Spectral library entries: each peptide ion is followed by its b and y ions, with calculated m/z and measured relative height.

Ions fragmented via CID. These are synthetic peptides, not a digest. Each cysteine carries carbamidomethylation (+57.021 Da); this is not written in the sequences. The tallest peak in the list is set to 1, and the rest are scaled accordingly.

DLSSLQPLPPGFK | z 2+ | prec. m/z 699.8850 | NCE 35
229.118  0.020 [b2]
294.181  0.020 [y2]
316.150  0.030 [b3]
351.203  0.010 [y3]
403.182  0.020 [b4]
448.255  0.210 [y4]
498.797  0.050 [y9++]
516.266  0.160 [b5]
542.313  0.020 [y10++]
545.308  0.770 [y5]
585.830  0.110 [y11++]
642.372  0.040 [y12++]
644.325  0.340 [b6]
658.392  0.030 [y6]
741.378  0.020 [b7]
755.445  1.000 [y7]
854.462  0.510 [b8]
883.504  0.310 [y8]
951.515  0.030 [b9]
996.588  0.050 [y9]
1083.620  0.050 [y10]
1170.652  0.030 [y11]
1252.657  0.030 [b12]

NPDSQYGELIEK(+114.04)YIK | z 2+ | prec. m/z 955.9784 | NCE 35
327.130  0.030 [b3]
414.162  0.030 [b4]
423.260  0.180 [y3]
542.221  0.140 [b5]
575.329  0.070 [y8++]
603.840  0.030 [y9++]
665.398  0.330 [y4]
685.372  0.040 [y10++]
705.284  0.260 [b6]
744.852  0.040 [b12++]
749.401  0.050 [y11++]
762.305  0.090 [b7]
792.917  0.450 [y12++]
794.441  0.660 [y5]
826.384  0.130 [b13++]
850.430  0.350 [y13++]
882.926  0.050 [b14++]
891.348  0.220 [b8]
898.957  1.000 [y14++]
907.525  0.420 [y6]
1004.432  0.130 [b9]
1020.609  0.380 [y7]
1117.516  0.220 [b10]
1149.651  0.160 [y8]
1206.673  0.930 [y9]
1246.559  0.120 [b11]
1369.736  0.610 [y10]
1488.697  0.170 [b12]
1497.795  0.120 [y11]
1584.827  0.260 [y12]
1651.760  0.100 [b13]
1699.854  0.040 [y13]
1764.844  0.080 [b14]

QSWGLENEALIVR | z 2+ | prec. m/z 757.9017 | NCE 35
274.187  0.481 [y2]
387.271  0.926 [y3]
402.177  0.074 [b3]
459.199  0.185 [b4]
500.355  0.370 [y4]
557.317  0.148 [y10++]
571.393  0.481 [y5]
572.283  0.185 [b5]
650.356  0.704 [y11++]
693.872  0.148 [y12++]
700.435  0.259 [y6]
701.325  0.185 [b6]
814.478  0.556 [y7]
815.368  0.222 [b7]
943.521  0.778 [y8]
944.411  0.296 [b8]
1015.448  0.111 [b9]
1056.605  0.185 [y9]
1113.626  0.444 [y10]
1128.532  1.000 [b10]
1241.616  0.704 [b11]
1299.706  0.185 [y11]
1340.684  0.370 [b12]